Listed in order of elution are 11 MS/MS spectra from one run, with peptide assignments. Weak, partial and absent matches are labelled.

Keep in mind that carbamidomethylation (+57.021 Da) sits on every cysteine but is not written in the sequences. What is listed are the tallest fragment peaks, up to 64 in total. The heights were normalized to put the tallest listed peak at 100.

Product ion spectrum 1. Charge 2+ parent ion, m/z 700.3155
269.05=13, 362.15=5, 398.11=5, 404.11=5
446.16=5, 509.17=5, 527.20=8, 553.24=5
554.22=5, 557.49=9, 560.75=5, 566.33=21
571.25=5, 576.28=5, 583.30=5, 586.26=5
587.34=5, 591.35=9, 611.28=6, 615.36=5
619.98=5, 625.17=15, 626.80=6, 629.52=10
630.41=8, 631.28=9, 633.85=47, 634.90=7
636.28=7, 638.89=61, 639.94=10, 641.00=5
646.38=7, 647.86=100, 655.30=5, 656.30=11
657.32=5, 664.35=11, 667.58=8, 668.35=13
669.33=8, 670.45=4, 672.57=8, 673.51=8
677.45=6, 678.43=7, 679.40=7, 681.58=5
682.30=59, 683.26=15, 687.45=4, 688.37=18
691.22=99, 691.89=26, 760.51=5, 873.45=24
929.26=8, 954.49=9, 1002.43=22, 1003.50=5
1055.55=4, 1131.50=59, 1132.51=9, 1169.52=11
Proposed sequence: TENTGKEIEEYS - 99%
Modifications: none
Intensity explained: 51%
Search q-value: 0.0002
Order not fixed by the main ion series: T1-E2, G5-K6, E7-I8
What each peak is: 269.05 = y2 | 398.11 = y3 | 446.16 = b4 | 509.17 = y4-H2O | 527.20 = y4 | 566.33 = b10²⁺ | 631.28 = b6 | 638.89 = b11-H2O²⁺ | 647.86 = b11²⁺ | 691.22 = precursor-H2O²⁺ | 873.45 = b8 | 954.49 = y8 | 1002.43 = b9 | 1003.50 = b9 M+1 | 1055.55 = y9 | 1131.50 = b10 | 1132.51 = b10 M+1 | 1169.52 = y10

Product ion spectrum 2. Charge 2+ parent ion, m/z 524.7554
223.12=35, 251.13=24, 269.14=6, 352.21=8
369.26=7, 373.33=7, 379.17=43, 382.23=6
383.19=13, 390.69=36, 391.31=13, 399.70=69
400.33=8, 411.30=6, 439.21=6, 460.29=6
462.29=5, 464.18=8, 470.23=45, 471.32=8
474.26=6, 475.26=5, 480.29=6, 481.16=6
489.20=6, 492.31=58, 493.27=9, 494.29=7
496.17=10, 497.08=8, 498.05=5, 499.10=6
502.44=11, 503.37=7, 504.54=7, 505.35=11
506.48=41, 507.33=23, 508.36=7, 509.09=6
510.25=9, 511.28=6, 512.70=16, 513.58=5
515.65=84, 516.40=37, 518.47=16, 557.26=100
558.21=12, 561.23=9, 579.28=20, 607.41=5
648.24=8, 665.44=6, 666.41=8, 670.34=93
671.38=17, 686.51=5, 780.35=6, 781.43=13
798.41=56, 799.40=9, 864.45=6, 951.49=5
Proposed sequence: SYQLSSNLH - 99%
Modifications: none
Intensity explained: 64%
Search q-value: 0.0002
Order not fixed by the main ion series: S1-Y2, L8-H9
What each peak is: 223.12 = a2 | 251.13 = b2 | 269.14 = y2 | 379.17 = b3 | 383.19 = y3 | 399.70 = y7²⁺ | 470.23 = y4 | 471.32 = y4 M+1 | 474.26 = b4-H2O | 492.31 = b4 | 493.27 = b4 M+1 | 515.65 = precursor-H2O²⁺ | 557.26 = y5 | 558.21 = y5 M+1 | 561.23 = b5-H2O | 579.28 = b5 | 648.24 = b6-H2O | 666.41 = b6 | 670.34 = y6 | 671.38 = y6 M+1 | 781.43 = y7-NH3 | 798.41 = y7 | 799.40 = y7 M+1

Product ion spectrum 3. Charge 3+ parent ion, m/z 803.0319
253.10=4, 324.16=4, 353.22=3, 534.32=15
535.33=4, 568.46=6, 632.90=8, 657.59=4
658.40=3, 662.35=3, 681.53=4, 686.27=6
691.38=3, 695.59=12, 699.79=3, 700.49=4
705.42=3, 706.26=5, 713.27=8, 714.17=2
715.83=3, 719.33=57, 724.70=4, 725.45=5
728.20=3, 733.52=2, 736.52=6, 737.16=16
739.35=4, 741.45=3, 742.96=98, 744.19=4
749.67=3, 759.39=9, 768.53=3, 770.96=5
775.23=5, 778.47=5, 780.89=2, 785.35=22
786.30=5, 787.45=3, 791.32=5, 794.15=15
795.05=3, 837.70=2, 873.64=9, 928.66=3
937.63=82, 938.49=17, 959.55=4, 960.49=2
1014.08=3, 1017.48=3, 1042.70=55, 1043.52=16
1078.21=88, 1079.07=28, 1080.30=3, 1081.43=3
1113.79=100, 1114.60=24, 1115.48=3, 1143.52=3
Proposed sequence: YSRHYSPEDEPSPEAQPIAAY - 99%
Modifications: none
Intensity explained: 68%
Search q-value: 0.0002
Order not fixed by the main ion series: Y1-S6, P7-E10, P13-E14, P17-I18
What each peak is: 253.10 = y2 | 324.16 = y3 | 534.32 = y5 | 535.33 = y5 M+1 | 632.90 = b10²⁺ | 662.35 = y6 | 681.53 = b11²⁺ | 695.59 = b18³⁺ | 719.33 = b19³⁺ | 733.52 = y7 | 742.96 = b20³⁺ | 794.15 = b6 | 795.05 = b6 M+1 | 873.64 = b15²⁺ | 937.63 = b16²⁺ | 959.55 = y9 | 960.49 = y9 M+1 | 1042.70 = b18²⁺ | 1078.21 = b19²⁺ | 1113.79 = b20²⁺ | 1143.52 = y11

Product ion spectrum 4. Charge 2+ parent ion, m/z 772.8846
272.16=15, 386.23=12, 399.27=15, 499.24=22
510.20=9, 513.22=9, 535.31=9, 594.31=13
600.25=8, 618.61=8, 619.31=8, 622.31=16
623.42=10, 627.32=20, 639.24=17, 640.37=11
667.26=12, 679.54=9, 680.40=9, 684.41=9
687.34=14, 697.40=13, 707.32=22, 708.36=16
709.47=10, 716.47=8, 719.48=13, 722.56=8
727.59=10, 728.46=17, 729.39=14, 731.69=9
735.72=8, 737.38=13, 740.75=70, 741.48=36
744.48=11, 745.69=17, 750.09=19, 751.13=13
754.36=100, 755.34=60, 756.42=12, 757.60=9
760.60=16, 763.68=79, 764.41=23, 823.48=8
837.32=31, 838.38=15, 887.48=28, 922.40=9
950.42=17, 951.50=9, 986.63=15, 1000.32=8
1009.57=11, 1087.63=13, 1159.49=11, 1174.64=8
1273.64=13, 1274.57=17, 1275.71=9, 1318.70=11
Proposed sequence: PEGSSTVM[+15.9949]LQLNPR - 90%
Modifications: oxidation on M8
Intensity explained: 22%
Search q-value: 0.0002
Order not fixed by the main ion series: P1-E2, G3-S4, M8-L9, P13-R14
What each peak is: 272.16 = y2 | 386.23 = y3 | 499.24 = y4 | 627.32 = y5 | 763.68 = precursor-H2O²⁺ | 887.48 = y7 | 986.63 = y8 | 1087.63 = y9 | 1159.49 = b11 | 1174.64 = y10 | 1273.64 = b12 | 1318.70 = y12

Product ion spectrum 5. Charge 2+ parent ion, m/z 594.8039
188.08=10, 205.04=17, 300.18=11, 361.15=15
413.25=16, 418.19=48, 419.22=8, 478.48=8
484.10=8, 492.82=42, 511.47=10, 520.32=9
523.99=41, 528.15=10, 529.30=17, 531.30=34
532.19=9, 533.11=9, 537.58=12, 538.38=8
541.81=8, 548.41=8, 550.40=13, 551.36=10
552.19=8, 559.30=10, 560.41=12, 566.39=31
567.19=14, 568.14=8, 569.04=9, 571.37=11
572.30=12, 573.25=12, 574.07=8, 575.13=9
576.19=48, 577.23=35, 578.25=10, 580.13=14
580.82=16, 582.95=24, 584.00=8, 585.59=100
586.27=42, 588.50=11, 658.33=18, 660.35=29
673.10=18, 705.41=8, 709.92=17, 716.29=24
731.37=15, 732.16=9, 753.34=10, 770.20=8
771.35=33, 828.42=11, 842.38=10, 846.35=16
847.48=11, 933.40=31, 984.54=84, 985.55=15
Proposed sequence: AALSDAELGRW - 99%
Modifications: none
Intensity explained: 50%
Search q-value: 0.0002
Order not fixed by the main ion series: none
What each peak is: 205.04 = y1 | 361.15 = y2 | 418.19 = y3 | 419.22 = y3 M+1 | 492.82 = b10²⁺ | 523.99 = y9²⁺ | 529.30 = b6 | 531.30 = y4 | 532.19 = y4 M+1 | 559.30 = y10²⁺ | 585.59 = precursor-H2O²⁺ | 658.33 = b7 | 660.35 = y5 | 731.37 = y6 | 753.34 = b8-H2O | 771.35 = b8 | 828.42 = b9 | 846.35 = y7 | 933.40 = y8 | 984.54 = b10 | 985.55 = b10 M+1

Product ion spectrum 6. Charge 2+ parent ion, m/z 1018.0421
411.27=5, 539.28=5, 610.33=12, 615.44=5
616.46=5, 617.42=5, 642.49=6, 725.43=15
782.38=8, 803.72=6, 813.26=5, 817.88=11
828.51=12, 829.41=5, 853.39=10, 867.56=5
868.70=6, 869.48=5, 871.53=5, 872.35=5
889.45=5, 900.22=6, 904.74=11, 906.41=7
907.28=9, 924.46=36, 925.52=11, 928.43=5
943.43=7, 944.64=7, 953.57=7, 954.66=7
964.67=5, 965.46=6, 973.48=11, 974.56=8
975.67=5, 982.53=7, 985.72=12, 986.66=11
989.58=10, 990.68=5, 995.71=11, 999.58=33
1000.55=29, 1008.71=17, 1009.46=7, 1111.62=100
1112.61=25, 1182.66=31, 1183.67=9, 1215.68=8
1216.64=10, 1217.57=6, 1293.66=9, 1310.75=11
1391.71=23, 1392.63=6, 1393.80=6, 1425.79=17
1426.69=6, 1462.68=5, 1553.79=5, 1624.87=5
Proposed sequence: APLEAQDQAPGEGEGLLIVK - 90%
Modifications: none
Intensity explained: 50%
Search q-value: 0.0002
Order not fixed by the main ion series: P2-E4, P10-E12, G13-E14, G15-K20
What each peak is: 411.27 = b4 | 610.33 = b6 | 642.49 = y6 | 725.43 = b7 | 828.51 = y8 | 829.41 = y8 M+1 | 853.39 = b8 | 906.41 = b9-H2O | 924.46 = b9 | 925.52 = b9 M+1 | 973.48 = y19-H2O²⁺ | 982.53 = y19²⁺ | 1111.62 = y11 | 1112.61 = y11 M+1 | 1182.66 = y12 | 1183.67 = y12 M+1 | 1293.66 = y13-NH3 | 1310.75 = y13 | 1425.79 = y14 | 1426.69 = y14 M+1 | 1553.79 = y15 | 1624.87 = y16

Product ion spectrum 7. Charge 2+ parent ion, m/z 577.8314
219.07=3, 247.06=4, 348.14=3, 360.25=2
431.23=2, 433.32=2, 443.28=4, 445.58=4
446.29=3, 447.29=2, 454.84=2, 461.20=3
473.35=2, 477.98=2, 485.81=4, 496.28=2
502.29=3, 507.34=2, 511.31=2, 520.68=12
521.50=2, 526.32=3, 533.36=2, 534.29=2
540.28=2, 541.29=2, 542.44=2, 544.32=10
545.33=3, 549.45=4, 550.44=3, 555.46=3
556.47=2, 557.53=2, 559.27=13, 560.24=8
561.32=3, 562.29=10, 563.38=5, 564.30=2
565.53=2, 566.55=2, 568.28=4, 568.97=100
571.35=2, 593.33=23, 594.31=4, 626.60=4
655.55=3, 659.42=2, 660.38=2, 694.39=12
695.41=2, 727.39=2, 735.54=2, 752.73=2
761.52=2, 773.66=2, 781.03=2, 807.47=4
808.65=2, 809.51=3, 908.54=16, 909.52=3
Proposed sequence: VFTLTPGLAVH - 99%
Modifications: none
Intensity explained: 63%
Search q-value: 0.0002
Order not fixed by the main ion series: V1-F2, P6-H11
What each peak is: 219.07 = a2 | 247.06 = b2 | 348.14 = b3 | 443.28 = b4-H2O | 454.84 = y9²⁺ | 461.20 = b4 | 534.29 = a5 | 544.32 = b5-H2O | 545.33 = b5-H2O M+1 | 562.29 = b5 | 563.38 = b5 M+1 | 568.97 = precursor-H2O²⁺ | 593.33 = y6 | 594.31 = y6 M+1 | 694.39 = y7 | 695.41 = y7 M+1 | 807.47 = y8 | 808.65 = y8 M+1 | 908.54 = y9 | 909.52 = y9 M+1

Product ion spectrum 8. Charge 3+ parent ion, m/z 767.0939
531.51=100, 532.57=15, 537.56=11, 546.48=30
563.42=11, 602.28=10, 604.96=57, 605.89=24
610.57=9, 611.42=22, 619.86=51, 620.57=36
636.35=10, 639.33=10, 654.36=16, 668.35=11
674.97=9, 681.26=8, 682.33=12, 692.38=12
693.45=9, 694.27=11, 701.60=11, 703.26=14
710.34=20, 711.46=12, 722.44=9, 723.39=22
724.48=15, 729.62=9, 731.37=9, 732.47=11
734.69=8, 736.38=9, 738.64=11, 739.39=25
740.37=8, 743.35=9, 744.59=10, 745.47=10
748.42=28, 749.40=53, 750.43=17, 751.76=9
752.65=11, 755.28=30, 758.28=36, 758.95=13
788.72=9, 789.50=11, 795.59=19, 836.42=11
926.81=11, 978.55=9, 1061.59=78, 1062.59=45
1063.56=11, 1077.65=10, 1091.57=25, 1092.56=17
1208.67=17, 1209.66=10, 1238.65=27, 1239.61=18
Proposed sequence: IFHQLAPNGIFPQLFQSTIK - 90%
Modifications: none
Intensity explained: 49%
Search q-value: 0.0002
Order not fixed by the main ion series: I1-L5, P7-G9, F15-K20
What each peak is: 531.51 = y9²⁺ | 546.48 = b10²⁺ | 604.96 = y10²⁺ | 619.86 = b11²⁺ | 639.33 = b5 | 668.35 = b12²⁺ | 692.38 = b6-H2O | 710.34 = b6 | 723.39 = y6 | 732.47 = b13²⁺ | 795.59 = y14²⁺ | 836.42 = y7 | 978.55 = b9 | 1061.59 = y9 | 1062.59 = y9 M+1 | 1091.57 = b10 | 1092.56 = b10 M+1 | 1208.67 = y10 | 1209.66 = y10 M+1 | 1238.65 = b11 | 1239.61 = b11 M+1

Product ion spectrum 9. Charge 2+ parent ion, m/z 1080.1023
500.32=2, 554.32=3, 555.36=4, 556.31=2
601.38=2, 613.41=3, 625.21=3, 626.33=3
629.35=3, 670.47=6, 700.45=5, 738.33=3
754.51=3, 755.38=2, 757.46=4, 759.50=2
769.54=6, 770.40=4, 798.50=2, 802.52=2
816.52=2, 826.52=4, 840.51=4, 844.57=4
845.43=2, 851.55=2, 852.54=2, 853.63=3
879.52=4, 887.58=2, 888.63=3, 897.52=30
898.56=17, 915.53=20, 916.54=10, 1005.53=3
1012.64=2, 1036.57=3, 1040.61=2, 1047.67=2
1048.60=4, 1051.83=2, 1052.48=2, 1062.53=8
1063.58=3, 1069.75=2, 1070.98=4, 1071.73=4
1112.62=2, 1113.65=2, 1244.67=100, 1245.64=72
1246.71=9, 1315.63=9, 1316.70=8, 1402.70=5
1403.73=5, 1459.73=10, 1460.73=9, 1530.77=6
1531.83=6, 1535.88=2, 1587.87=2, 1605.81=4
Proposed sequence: VFLLGVAGSAPPAQLLAYESR - 99%
Modifications: none
Intensity explained: 74%
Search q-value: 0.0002
Order not fixed by the main ion series: V1-V6, P12-Q14, Y18-R21
What each peak is: 554.32 = y4 | 601.38 = a6 | 625.21 = y5 | 629.35 = b6 | 700.45 = b7 | 738.33 = y6 | 757.46 = b8 | 816.52 = a9 | 826.52 = b9-H2O | 844.57 = b9 | 845.43 = b9 M+1 | 851.55 = y7 | 897.52 = b10-H2O | 898.56 = b10-H2O M+1 | 915.53 = b10 | 916.54 = b10 M+1 | 1012.64 = b11 | 1244.67 = y11 | 1245.64 = y11 M+1 | 1315.63 = y12 | 1316.70 = y12 M+1 | 1402.70 = y13 | 1459.73 = y14 | 1460.73 = y14 M+1 | 1530.77 = y15 | 1531.83 = y15 M+1 | 1587.87 = b17-H2O | 1605.81 = b17

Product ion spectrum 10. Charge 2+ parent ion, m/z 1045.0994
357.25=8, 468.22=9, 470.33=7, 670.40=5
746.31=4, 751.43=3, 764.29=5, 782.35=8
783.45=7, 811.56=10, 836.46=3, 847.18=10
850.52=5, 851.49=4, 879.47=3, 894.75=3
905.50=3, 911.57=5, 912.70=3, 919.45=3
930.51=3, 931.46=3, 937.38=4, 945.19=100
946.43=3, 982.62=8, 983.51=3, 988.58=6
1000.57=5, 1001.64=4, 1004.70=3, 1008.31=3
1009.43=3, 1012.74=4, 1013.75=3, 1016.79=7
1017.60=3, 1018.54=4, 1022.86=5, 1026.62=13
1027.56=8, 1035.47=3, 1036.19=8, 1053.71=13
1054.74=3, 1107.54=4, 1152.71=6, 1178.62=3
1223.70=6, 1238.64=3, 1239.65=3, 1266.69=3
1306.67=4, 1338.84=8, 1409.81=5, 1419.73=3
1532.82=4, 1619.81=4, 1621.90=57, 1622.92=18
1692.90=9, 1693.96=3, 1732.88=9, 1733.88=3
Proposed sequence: unassigned

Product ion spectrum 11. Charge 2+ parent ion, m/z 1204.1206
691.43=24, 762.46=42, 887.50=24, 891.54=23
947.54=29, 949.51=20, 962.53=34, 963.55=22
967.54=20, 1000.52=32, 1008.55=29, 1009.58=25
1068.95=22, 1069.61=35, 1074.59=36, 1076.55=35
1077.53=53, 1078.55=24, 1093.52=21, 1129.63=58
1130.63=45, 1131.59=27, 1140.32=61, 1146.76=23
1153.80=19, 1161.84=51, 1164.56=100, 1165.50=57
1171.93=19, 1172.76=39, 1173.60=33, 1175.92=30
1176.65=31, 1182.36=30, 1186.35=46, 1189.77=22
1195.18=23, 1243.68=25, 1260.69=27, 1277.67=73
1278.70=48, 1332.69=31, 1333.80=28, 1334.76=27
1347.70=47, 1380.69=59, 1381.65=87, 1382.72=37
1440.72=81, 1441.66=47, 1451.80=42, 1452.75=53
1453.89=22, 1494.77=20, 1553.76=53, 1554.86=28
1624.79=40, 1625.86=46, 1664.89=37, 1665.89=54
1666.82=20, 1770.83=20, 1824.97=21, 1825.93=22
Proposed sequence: WEGPISLALYLSDAEAQQFLR - 99%
Modifications: none
Intensity explained: 40%
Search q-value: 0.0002
Order not fixed by the main ion series: W1-I5, S6-L7, Q17-R21
What each peak is: 691.43 = y5 | 762.46 = y6 | 891.54 = y7 | 949.51 = b9-H2O | 962.53 = y8 | 963.55 = y8 M+1 | 967.54 = b9 | 1077.53 = y9 | 1078.55 = y9 M+1 | 1164.56 = y10 | 1165.50 = y10 M+1 | 1195.18 = precursor-H2O²⁺ | 1243.68 = b11 | 1260.69 = y11-NH3 | 1277.67 = y11 | 1278.70 = y11 M+1 | 1440.72 = y12 | 1441.66 = y12 M+1 | 1553.76 = y13 | 1554.86 = y13 M+1 | 1624.79 = y14 | 1625.86 = y14 M+1 | 1824.97 = y16 | 1825.93 = y16 M+1

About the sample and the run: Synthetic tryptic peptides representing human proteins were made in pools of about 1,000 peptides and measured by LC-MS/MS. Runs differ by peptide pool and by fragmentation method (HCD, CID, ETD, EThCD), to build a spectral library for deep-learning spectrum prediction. The sample: run type: standard; material: synthetic tryptic peptide pool. For these measurements the instrument was Orbitrap Fusion ETD and fragmentation was done by CID. The fragment scans are low resolution (about ±0.5 m/z). Origin: chemical peptide synthesis.